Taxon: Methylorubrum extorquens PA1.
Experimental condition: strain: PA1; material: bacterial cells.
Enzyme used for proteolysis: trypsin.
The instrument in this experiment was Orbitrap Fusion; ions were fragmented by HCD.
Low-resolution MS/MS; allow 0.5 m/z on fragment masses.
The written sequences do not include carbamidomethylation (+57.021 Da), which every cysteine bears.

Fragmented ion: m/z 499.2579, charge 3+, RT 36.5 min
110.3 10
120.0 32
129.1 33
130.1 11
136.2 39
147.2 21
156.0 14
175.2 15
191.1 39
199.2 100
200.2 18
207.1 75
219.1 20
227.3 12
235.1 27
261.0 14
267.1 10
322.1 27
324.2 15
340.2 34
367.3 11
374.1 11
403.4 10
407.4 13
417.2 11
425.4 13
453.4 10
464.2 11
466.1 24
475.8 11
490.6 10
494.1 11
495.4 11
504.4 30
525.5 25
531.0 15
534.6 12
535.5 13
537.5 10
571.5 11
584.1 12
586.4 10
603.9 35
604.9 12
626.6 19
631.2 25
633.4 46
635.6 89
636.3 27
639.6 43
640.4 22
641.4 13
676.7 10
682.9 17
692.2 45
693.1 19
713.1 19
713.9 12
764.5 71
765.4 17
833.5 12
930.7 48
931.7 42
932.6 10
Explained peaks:
- a2, 199.2
- y12++, 635.6
- y9, 930.7
- y13++, 692.2
- b12++, 639.6
- y1-H2O, 129.1
- y9++, 466.1
- y1, 147.2
- y10++, 534.6
- y8, 833.5
- b2, 227.3
- y8++, 417.2
Leading candidate: LLSDHPACAEALAK, high
Elemental formula: C64H106N18O21S; Calculated mass: 1494.7501 Da; Cleavages seen: 7 of 13; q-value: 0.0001; Neutral mass: 1494.752 Da; Order not fixed by the main ion series: S3-D4, A7-L12